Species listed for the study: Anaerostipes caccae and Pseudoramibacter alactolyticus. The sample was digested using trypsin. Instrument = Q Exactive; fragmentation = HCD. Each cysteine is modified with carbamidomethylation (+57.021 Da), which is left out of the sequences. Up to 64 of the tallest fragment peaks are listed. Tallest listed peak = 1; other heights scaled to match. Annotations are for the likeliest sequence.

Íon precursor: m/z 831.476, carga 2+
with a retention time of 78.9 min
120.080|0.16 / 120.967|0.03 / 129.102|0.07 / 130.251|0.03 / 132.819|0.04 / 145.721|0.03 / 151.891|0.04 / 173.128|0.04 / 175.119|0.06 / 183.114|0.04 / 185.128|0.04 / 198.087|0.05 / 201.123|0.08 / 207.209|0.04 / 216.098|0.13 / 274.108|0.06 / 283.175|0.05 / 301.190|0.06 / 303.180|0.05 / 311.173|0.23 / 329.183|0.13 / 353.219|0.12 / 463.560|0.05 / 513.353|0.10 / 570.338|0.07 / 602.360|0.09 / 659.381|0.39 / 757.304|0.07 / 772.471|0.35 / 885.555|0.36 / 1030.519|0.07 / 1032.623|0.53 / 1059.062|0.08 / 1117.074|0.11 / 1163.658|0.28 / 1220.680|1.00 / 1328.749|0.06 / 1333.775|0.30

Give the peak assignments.
175.119,y1
303.180,y2
602.360,y5
659.381,y6
772.471,y7
885.555,y8
1032.623,y9
1163.658,y10
1220.680,y11
1333.775,y12
216.098,b3
329.183,b4
198.087,b3-H2O
311.173,b4-H2O
301.190,a4
173.128,int(SI-CO)
183.114,int(SI-H2O)
201.123,int(SI)
120.080,Imm-F

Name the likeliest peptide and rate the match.
GASILGMFILGSLVQR
Estimated confidence: firm, 99%

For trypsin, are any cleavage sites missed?
The peptide contains none.